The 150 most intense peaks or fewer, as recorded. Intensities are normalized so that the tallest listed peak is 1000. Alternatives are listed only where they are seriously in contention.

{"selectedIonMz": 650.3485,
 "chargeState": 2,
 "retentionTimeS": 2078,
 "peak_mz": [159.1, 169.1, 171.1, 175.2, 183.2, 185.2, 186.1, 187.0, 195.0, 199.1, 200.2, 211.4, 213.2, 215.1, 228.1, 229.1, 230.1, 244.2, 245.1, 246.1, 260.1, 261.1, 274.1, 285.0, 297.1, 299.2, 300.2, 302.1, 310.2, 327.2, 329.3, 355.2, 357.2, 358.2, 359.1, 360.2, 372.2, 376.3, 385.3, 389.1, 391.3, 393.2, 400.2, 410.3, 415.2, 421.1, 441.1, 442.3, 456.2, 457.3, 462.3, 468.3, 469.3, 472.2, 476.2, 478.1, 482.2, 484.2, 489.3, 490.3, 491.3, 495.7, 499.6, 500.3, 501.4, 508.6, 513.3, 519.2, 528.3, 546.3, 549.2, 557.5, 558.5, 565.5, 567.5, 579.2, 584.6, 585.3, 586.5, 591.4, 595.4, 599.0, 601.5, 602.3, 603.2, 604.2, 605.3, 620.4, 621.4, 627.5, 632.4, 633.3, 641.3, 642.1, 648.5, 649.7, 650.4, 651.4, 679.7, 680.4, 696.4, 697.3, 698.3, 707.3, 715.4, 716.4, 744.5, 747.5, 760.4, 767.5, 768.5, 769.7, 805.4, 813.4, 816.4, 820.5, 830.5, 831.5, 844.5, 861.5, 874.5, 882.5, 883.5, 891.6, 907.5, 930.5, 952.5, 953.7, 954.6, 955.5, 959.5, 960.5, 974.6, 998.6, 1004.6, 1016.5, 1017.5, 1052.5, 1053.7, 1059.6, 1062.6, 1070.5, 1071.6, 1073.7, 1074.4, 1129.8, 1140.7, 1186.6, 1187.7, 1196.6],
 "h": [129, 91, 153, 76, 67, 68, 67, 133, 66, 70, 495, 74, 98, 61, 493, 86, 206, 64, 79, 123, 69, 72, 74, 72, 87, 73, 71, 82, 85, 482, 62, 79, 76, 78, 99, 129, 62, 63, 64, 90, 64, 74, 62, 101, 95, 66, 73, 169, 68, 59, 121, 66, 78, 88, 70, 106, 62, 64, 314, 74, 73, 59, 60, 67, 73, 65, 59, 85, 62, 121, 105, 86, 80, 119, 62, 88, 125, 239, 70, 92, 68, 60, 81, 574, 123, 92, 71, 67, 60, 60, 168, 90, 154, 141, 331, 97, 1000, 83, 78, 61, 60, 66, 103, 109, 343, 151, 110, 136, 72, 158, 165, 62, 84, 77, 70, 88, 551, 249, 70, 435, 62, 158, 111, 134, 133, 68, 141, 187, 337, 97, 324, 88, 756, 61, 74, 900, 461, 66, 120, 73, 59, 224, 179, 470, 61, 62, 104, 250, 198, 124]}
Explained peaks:
y1	175.2
y2	246.1
y3	360.2
y4	489.3
y5	602.3
y6	715.4
y6^2	358.2
y7	830.5
y8	959.5
y9	1016.5
y10^2	565.5
y11	1186.6
b2	171.1
b6	585.3
b7	698.3
y2-18	228.1
y4-17	472.2
y6-18	697.3
y7-17	813.4
y9-18	998.6
b7-18	680.4
a5	442.3
precursor-18^2	641.3
y4 M+1	490.3
y5 M+1	603.2
y6 M+1	716.4
y7 M+1	831.5
y8 M+1	960.5
y9 M+1	1017.5
y11 M+1	1187.7
Sequence: LGLGEDIIENAR (confidence 99%)
Bond coverage: 11 of 11
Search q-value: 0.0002
Precursor neutral mass: 1298.682 Da
Stretches of unproven order: none

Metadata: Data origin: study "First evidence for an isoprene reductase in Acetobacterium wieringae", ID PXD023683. Recorded for this sample: organism: enrichment culture (Acetobacterium wieringae and Comamonas sp.); material: cells; medium: H2/bicarbonate minimal medium; treatment: no isoprene; time: 10 days. The proteins had been digested by trypsin. The fragmentation method was HCD, and the measurements were made on Orbitrap Fusion Lumos. MS2 resolution: low (0.5 m/z tolerance).